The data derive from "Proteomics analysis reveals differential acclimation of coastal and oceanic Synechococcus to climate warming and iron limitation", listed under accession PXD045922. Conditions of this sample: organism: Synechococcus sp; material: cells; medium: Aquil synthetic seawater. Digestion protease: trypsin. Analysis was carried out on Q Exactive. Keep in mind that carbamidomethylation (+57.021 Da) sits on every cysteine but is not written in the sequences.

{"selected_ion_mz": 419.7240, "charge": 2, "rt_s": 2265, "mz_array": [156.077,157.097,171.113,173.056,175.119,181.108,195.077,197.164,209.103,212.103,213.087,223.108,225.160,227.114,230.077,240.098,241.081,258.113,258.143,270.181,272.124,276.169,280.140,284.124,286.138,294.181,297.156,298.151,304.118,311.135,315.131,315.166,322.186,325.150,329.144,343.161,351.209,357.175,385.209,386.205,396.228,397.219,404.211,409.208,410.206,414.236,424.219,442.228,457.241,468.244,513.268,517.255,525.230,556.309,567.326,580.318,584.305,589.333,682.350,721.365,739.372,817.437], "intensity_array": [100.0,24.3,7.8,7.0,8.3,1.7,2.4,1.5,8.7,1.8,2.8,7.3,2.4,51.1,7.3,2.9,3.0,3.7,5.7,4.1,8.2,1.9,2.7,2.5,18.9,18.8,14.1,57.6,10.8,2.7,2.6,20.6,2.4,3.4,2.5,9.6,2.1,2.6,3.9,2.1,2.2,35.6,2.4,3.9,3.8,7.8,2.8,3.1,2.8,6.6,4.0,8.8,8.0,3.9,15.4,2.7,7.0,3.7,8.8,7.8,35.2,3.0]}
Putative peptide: VGDGLVAAH
Probability: 99%
Modifications: none; Formula: C36H59N11O12; Theoretical neutral mass: 837.4345 Da; Bonds covered: 8 of 8; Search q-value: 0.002; Peptide ends: one end was not made by the enzyme
What each peak is: 156.077 [y1], 157.097 [b2], 171.113 [int GL], 173.056 [int GD], 209.103 [y2-18], 227.114 [y2], 230.077 [int GDG], 270.181 [int GLV], 272.124 [b3], 280.140 [y3-18], 286.138 [int DGL], 298.151 [y3], 311.135 [b4-18], 329.144 [b4], 343.161 [int GDGL], 385.209 [int DGLV], 397.219 [y4], 414.236 [a5], 424.219 [b5-18], 442.228 [b5], 567.326 [y6], 682.350 [y7], 721.365 [y8-18], 739.372 [y8]